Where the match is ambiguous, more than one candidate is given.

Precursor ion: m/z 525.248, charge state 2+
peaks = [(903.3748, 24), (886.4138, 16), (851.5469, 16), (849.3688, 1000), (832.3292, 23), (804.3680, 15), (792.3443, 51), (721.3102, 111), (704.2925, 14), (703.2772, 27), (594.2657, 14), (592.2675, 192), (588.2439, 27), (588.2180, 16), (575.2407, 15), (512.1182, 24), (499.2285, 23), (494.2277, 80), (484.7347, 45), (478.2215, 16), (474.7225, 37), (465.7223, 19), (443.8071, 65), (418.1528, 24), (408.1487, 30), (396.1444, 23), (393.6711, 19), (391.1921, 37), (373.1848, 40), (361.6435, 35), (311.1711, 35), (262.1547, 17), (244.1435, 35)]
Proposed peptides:
1. TVGAENSESR	99%
Modified residues: none
Calculated monoisotopic mass: 1048.4785 Da
Intensity explained: 75%
Observed mass: 1048.481 Da
Specificity: one end was not made by the enzyme
Order not fixed by the main ion series: S9-R10
Peak identities: y2-H2O = 244.1435, y2 = 262.1547, b4-H2O = 311.1711, y3-H2O = 373.1848, y3 = 391.1921, int. NSES = 418.1528, y9-H2O^2 = 465.7223, y9^2 = 474.7225, y4 = 478.2215, y5-NH3 = 575.2407, y5 = 592.2675, y6 = 721.3102, y7 = 792.3443, y8 = 849.3688

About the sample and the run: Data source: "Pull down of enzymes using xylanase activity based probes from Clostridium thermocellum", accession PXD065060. Sample origin: Acetivibrio thermocellus DSM 2360. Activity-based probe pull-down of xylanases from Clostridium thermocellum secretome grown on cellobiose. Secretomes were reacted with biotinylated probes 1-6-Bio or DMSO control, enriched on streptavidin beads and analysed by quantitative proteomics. Enzyme: trypsin. Acquisition was done on timsTOF HT.